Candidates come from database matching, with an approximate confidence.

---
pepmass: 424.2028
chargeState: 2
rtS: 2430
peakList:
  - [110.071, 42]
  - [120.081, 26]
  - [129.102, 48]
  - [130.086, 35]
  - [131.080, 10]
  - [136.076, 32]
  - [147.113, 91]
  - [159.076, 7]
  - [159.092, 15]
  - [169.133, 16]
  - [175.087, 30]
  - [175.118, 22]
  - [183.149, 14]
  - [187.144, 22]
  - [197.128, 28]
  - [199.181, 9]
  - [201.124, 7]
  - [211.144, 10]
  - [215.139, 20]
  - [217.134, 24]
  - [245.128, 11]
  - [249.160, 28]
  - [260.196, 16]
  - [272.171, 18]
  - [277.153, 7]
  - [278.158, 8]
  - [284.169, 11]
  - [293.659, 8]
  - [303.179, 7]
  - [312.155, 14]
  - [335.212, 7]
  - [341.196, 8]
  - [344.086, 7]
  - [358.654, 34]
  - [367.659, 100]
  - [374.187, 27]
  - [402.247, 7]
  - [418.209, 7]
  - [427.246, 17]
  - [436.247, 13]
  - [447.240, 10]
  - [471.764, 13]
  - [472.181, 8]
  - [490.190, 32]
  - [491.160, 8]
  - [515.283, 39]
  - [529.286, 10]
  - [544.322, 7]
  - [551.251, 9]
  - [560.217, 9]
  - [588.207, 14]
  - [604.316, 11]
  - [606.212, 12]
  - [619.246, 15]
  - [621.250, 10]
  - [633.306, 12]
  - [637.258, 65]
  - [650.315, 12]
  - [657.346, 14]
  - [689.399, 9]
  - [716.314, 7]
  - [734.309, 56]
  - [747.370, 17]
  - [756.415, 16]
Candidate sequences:
1. LPFC[Methylthio]GHK (99%)
Modified residues: methylthio (MMTS) blocking on C4
Formula: C38H58N10O8S2
Precursor error: +3.5 ppm
Source protein: WD repeat domain phosphoinositide-interacting protein 2 (Wipi2, Q6AY57)
Residues the ladder does not order: none
Assignments: 367.659 -> y6++; 147.113 -> y1; 637.258 -> y5; 734.309 -> y6; 129.102 -> y1-H2O; 110.071 -> imm H; 130.086 -> y1-NH3; 490.190 -> y4; 120.081 -> imm F; 183.149 -> a2; 588.207 -> internal PFC[Methylthio]GH; 284.169 -> y2; 211.144 -> b2; 472.181 -> y4-H2O; 341.196 -> y3; 344.086 -> internal C[Methylthio]GH

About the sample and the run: Sample organism: Rattus norvegicus. Sample details: strain: BXH6 recombinant inbred; material: liver; genotype: Tuft1 nonsense mutant. Protease: trypsin. Fragment spectra were generated by HCD and measured on Orbitrap Exploris 480.